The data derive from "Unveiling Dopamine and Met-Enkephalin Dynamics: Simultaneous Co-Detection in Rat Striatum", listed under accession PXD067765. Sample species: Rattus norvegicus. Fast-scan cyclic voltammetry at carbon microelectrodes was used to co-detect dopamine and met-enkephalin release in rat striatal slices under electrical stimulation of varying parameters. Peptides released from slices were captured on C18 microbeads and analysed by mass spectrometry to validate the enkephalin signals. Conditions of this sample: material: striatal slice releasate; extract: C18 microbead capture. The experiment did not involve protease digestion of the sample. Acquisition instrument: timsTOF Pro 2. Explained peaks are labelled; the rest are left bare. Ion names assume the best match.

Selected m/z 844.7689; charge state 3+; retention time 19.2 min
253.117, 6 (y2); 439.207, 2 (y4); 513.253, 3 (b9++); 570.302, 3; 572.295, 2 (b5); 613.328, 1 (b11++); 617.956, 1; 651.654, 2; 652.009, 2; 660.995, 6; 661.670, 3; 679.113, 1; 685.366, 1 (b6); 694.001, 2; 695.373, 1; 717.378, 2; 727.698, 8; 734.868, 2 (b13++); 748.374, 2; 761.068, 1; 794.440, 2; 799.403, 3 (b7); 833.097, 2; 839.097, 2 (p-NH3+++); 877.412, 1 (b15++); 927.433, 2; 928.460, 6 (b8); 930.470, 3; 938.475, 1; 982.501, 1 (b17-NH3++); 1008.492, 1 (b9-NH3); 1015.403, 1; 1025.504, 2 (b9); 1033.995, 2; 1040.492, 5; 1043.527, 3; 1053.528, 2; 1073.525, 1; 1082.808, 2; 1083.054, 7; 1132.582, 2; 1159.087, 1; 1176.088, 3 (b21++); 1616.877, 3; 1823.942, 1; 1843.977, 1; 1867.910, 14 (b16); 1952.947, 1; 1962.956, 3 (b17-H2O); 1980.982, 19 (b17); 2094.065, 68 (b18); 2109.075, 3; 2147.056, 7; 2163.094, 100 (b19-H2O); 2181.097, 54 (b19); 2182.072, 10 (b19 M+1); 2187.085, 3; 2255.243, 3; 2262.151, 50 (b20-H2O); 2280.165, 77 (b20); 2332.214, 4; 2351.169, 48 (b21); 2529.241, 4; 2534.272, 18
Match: KNVTELNEPLSNEERNLLSVAY, secure, 99%
Modified residues: none | Formula: C109H178N30O39 | Precursor mass error: -0.7 ppm | Share of listed intensity explained: 80% | Backbone bonds with an ion: 14 of 21 | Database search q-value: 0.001 | From protein: 14-3-3 protein gamma (Ywhag, P61983) | Position in protein: 28-49 | Measured neutral mass: 2531.285 Da | Residues the ladder does not order: K1-E5, L10-S11, N12-E13, E14-R15